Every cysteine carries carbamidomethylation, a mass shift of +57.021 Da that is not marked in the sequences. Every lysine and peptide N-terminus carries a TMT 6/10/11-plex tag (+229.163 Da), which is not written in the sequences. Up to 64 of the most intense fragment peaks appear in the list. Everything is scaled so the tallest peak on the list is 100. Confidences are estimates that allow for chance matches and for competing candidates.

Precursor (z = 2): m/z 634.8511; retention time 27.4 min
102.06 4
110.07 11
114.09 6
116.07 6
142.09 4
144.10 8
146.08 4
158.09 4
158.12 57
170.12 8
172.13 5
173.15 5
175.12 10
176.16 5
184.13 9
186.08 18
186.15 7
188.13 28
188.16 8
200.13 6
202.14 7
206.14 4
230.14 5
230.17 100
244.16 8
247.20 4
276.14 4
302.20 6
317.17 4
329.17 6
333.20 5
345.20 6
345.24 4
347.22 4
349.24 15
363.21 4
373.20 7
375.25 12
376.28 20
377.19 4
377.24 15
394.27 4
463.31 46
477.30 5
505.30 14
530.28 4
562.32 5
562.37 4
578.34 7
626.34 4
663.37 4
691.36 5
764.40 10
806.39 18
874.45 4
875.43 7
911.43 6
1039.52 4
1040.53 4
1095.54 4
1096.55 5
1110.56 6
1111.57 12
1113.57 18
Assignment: FQGEN(deam)SK (confidence 0.99)
Elemental formula: C50[13C]8H91N11[15N]2O18; Explained intensity: 43%; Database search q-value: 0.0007; Observed mass: 1267.688 Da
Identified fragments: 376.28 [y1], 463.31 [y2], 578.34 [y3], 764.40 [y5], 377.24 [b1], 505.30 [b2], 562.32 [b3], 691.36 [b4], 806.39 [b5], 874.45 [y6-H2O], 875.43 [y6-NH3], 349.24 [a1], 477.30 [a2], 663.37 [a4], 626.34 [p-NH3^2], 102.06 [Imm-E], 230.17 [cleaved tag]

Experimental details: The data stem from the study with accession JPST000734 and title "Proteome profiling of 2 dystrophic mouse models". The biological source of the sample is Mus musculus. Conditions of this sample: strain: C57BL/6 background; material: tibialis anterior muscle; health: mixed: healthy and Duchenne muscular dystrophy models; time: 16 weeks of age; multiplexed genotypes: wild type, mdx, mdx52 (3 mice each); fraction: IEF fraction 40. Digestion was done with trypsin. Precursors were fragmented using HCD; instrument: Q Exactive.